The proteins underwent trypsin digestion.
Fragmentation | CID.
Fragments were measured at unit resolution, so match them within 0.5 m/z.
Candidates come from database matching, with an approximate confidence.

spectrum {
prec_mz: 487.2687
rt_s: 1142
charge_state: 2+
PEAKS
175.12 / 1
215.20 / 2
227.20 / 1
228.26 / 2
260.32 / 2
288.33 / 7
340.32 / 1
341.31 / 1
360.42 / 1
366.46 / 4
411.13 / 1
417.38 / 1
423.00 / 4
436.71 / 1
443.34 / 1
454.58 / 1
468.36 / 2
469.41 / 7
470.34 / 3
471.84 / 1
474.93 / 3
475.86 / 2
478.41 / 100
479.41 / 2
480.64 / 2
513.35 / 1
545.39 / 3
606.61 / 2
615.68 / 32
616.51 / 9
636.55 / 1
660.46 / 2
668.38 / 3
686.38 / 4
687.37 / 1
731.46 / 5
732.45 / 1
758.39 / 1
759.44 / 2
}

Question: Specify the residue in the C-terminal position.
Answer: Arginine (R)

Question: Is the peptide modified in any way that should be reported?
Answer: Negative.

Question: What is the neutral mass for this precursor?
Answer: Applying (m/z − 1.00728) × 2 yields 972.523 Da.

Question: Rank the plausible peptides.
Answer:
1. EIADKEIR	98%

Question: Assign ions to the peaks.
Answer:
215.20  a2
288.33  y2
366.46  y6 2+
423.00  y7 2+
478.41  p-H2O 2+
545.39  y4
668.38  b6-H2O
686.38  b6
687.37  b6 M+1
731.46  y6
732.45  y6 M+1

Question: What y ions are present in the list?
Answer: y2, y4, y6 and y7.

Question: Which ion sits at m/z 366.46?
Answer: It is y6 2+ at m/z 366.46: the last 6 residues (ADKEIR), charge 2+.